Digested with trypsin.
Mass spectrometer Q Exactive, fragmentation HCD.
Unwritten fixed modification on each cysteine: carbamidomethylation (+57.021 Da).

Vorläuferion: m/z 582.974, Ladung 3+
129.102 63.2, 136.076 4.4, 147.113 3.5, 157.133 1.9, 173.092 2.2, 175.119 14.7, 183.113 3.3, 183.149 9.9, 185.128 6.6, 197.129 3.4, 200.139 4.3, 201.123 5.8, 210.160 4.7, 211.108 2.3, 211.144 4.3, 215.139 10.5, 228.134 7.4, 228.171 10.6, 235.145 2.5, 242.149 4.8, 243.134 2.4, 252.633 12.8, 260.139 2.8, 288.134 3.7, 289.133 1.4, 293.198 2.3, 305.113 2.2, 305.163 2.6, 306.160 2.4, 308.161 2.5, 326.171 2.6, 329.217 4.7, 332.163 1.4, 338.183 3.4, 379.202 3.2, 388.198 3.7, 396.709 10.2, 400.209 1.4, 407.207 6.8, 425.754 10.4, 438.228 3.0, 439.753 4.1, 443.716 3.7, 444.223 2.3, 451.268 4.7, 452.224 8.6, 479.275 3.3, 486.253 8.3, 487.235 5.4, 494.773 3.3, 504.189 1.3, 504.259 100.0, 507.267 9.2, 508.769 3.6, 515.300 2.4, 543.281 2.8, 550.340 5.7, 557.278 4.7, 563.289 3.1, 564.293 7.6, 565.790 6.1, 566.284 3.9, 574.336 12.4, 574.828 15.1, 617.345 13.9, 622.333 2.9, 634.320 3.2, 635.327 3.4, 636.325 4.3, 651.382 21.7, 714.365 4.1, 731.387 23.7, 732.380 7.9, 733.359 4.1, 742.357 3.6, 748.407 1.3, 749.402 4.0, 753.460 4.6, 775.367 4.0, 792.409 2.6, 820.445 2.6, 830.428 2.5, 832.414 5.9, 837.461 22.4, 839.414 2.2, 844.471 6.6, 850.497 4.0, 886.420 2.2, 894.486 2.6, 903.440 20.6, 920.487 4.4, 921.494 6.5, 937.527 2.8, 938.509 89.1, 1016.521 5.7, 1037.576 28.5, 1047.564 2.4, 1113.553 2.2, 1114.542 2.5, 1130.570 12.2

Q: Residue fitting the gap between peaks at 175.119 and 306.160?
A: Difference 131.041, in line with methionine (M) (residue mass 131.040).

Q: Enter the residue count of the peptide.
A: Peptide length = 16 residues.

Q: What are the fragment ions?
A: 175.119 = y1; 242.149 = b3; 252.633 = y4++; 289.133 = y2-NH3; 306.160 = y2; 388.198 = b8++; 407.207 = y3; 443.716 = b9-NH3++; 452.224 = b9++; 479.275 = a5; 486.253 = y4-H2O; 487.235 = y4-NH3; 504.259 = y4; 507.267 = b5; 508.769 = b10++; 557.278 = b11-NH3++; 563.289 = y10-H2O++; 565.790 = b11++; 617.345 = y5; 622.333 = b12++; 714.365 = y6-NH3; 731.387 = y6; 844.471 = y7; 886.420 = b9-NH3; 903.440 = b9; 1016.521 = b10; 1113.553 = b11-NH3; 1130.570 = b11

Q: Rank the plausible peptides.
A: {"AGLQHPNGQLNIPTMR": 0.99}

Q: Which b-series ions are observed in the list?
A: b3, b5, b8, b9, b10, b11 and b12.

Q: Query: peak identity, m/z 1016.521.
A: The ion observed at m/z 1016.521 is b10. It represents the first 10 residues (AGLQHPNGQL), charge 1+.